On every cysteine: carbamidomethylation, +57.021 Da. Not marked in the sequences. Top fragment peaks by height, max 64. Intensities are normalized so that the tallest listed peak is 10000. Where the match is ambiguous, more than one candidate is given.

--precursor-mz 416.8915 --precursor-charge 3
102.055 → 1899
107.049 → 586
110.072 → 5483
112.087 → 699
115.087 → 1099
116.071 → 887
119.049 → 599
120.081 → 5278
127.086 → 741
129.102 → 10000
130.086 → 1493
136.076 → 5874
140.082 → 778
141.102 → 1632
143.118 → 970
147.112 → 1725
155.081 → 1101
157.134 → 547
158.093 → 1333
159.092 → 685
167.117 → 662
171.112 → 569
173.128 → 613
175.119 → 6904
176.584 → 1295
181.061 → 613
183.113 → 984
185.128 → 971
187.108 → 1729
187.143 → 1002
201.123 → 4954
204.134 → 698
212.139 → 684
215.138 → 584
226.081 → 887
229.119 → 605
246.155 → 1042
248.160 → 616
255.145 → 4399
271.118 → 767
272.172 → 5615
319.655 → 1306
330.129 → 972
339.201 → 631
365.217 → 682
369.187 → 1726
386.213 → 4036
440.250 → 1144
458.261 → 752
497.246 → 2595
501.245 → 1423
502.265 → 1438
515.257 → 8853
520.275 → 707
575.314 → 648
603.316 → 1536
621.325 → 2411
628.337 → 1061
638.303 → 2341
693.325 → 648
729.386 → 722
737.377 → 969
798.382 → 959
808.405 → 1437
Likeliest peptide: DLKYTIENPR
Match confidence: 99%
Monoisotopic mass: 1247.6510 Da | Error: +1.3 ppm | Matched intensity: 50% | Protein: Staphylococcal nuclease domain-containing protein 1 (SND1, Q7KZF4) | Location: 175-184 | Protein's organism: Homo sapiens | Neutral mass: 1247.653 Da | Residues the ladder does not order: D1-L2, K3-Y4
Interpreted peaks: 102.055 imm. E, 112.087 imm. R-NH3, 136.076 imm. Y, 158.093 y1-NH3+, 175.119 y1+, 187.143 int(TI-CO), 201.123 a2+, 215.138 int(TI), 229.119 b2+, 255.145 y2-NH3+, 272.172 y2+, 339.201 b3-H2O+, 369.187 y3-NH3+, 386.213 y3+, 497.246 y4-H2O+, 502.265 b4-H2O+, 515.257 y4+, 520.275 b4+, 603.316 b5-H2O+, 621.325 b5+, 628.337 y5+, 729.386 y6+

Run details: The material is from Homo sapiens. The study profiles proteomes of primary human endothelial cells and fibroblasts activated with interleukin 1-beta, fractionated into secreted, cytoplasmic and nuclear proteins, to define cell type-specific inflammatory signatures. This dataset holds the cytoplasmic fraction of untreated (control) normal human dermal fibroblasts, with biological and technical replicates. Enzyme used for proteolysis: trypsin. For these spectra the fragmentation method was HCD.